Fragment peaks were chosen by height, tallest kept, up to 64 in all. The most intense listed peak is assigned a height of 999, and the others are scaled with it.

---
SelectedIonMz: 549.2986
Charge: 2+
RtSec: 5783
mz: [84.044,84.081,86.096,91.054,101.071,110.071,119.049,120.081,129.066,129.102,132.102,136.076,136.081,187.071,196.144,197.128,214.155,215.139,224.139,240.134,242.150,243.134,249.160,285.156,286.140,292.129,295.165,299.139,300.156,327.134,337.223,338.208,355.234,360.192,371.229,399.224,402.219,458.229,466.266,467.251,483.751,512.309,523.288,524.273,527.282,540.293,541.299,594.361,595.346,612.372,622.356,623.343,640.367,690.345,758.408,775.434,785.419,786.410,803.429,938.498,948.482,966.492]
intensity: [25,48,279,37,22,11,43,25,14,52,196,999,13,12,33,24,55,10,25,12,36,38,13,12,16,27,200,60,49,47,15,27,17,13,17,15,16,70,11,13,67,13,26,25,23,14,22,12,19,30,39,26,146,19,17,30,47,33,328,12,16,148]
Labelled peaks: 132.102 y1 +L | 295.165 y2 +Y | 458.229 y3 +Y | 242.150 b2 +QI | 355.234 b3 +L | 541.299 b5 +EG | 640.367 b6 +V | 803.429 b7 +Y | 966.492 b8 +Y | 224.139 b2-18 | 337.223 b3-18 | 338.208 b3-17 | 466.266 b4-18 | 467.251 b4-17 | 523.288 b5-18 | 524.273 b5-17 | 622.356 b6-18 | 623.343 b6-17 | 785.419 b7-18 | 786.410 b7-17 | 948.482 b8-18 | 101.071 a1 | 214.155 a2 | 612.372 a6 | 775.434 a7 | 938.498 a8 | 540.293 prec-18^2 | 187.071 int(EG) | 215.139 int(LE-28) | 243.134 int(LE) | 286.140 int(EGV) | 299.139 int(YY-28) | 300.156 int(LEG) | 327.134 int(YY) | 399.224 int(LEGV) | 84.044 imm(E-18) | 86.096 imm(L/I) | 136.076 imm(Y)
Candidate sequences: {"QILEGVYYL": "very strong"}
Modified residues: none; Calculated monoisotopic mass: 1096.5805 Da; Precursor mass error: +2.0 ppm; Explained intensity: 85%; Backbone bonds with an ion: 6 of 8; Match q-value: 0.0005; Protein match: Serine/threonine-protein kinase 17B (STK17B, O94768); Position in protein: 141-149

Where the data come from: Source organism: Homo sapiens. Sample details: run type: fraction series; strain: SK-N-MC expressing HLA-A*02:01; material: cells; health: Ewing sarcoma; treatment: interferon gamma; dose: 100 IU/mL; time: 24 h; extract: HLA class I peptides (bb7.2 immunoprecipitation); fraction: 10. Take into account that no protease digestion was applied to these peptides. Instrument: Orbitrap Fusion (fragmentation by HCD).